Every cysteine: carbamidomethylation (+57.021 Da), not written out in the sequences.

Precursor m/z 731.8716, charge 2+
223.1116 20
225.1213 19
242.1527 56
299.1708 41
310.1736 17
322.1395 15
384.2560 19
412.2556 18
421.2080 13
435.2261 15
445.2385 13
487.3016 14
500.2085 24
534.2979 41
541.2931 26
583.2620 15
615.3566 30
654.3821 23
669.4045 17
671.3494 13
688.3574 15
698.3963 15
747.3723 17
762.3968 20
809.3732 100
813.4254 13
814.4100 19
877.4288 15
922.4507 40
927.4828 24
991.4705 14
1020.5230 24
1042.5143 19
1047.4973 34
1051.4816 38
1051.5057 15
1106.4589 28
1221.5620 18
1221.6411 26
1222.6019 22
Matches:
1) LQGIEIPEGTDYK: near certain, 99%
Formula: C65H103N15O23
Explained intensity: 41%
Protein: Iron-sulfur cluster co-chaperone protein HscB (Hscb, Q8K3A0)
Protein's organism: Mus musculus
Neutral mass: 1461.729 Da
Annotation:
b2-NH3: 225.1213
b2: 242.1527
b3: 299.1708
y2: 310.1736
b4: 412.2556
b5: 541.2931
y5: 583.2620
b6: 654.3821
y7: 809.3732
y8: 922.4507
b10-H2O: 1020.5230
y9: 1051.5057

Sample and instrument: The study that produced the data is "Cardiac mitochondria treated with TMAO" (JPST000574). This one is from Mus musculus. Cardiac mitochondrial fractions; SDS-PAGE lanes cut into 7 sections, in-gel trypsin digestion; nano-LC (ChromeXP C18 chip, trap and elute, 40 min gradient) coupled to TripleTOF 5600+ via nano-ESI, duplicate injections. Experimental condition: run type: fraction series; material: cardiac mitochondria; extract: SDS-PAGE in-gel tryptic digest. The digestion used trypsin. Analysis was carried out on TripleTOF 5600.